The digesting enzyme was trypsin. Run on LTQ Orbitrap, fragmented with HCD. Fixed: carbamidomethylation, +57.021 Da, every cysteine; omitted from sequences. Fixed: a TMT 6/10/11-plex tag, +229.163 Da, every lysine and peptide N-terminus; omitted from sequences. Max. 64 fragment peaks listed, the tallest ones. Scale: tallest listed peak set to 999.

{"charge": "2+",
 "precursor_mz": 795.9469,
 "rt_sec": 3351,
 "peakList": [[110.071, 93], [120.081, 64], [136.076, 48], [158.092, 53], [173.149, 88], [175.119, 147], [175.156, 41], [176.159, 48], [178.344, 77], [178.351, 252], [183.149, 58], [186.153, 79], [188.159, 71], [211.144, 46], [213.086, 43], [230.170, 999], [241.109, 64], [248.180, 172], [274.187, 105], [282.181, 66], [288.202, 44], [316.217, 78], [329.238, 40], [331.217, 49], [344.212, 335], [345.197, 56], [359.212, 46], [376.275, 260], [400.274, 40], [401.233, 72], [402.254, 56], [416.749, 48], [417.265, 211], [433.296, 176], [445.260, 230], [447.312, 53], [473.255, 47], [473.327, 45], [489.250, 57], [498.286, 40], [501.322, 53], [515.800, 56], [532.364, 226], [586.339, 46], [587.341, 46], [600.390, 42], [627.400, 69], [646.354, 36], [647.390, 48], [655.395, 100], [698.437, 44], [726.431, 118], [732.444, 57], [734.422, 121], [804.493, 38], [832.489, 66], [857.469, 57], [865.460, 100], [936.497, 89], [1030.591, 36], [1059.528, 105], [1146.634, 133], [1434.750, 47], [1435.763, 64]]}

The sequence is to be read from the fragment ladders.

Converting the precursor at m/z 795.9469 (2+) to neutral mass gives 1589.879 Da.

y series, read from the C-terminus, starting from water plus a proton (19.018):
y1 376.275: +357.257 = K(+229.16)
y2 433.296: +57.021 = G
y3 532.364: +99.068 = V
y4 647.390: +115.026 = D
y5 734.422: +87.032 = S
y6 865.460: +131.038 = M
y7 936.497: +71.037 = A
y9 1146.634: +210.137 = a gap that may be L/I + P (this step gives no order)
MH+ exceeds the last y ion by 444.25, corresponding to a gap that may be N + T, or Q + S, after taking off the terminal +229.16 (this step gives no order)

Here is the b series, read from the N-terminus and starting from a proton (1.007):
b1 344.212: +343.205 = N with the terminal +229.16
b2 445.260: +101.048 = T
b4 655.395: +210.135 = a gap that may be L/I + P (this step gives no order)
b5 726.431: +71.036 = A
b6 857.469: +131.038 = M
b8 1059.528: +202.059 = a gap that may be A + M, or D + S (this step gives no order)
Beyond the last b ion, up to the whole peptide (MH+, less water): 513.35 = a gap that may be K(+229.16) + R (this step gives no order)

Putting the steps together: NT(210.135 Da)AMSDVGK. This is not a full sequence.

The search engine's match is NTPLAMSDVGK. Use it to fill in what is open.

Gap 210.135 -> PL (210.137)
The peptide's calculated mass is 1589.885 Da.

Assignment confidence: confident
Fragment matches:
  230.170 tag ion
  344.212 b1+
  376.275 y1+
  445.260 b2+
  532.364 y3+
  417.265 a2+
  433.296 y2+
  1146.634 y9+
  734.422 y5+
  726.431 b5+
  1059.528 b8+
  865.460 y6+
  655.395 b4+
  936.497 y7+
  316.217 a1+
  627.400 a4+
  282.181 internal-PLA
  857.469 b6+
  647.390 y4+
  698.437 a5+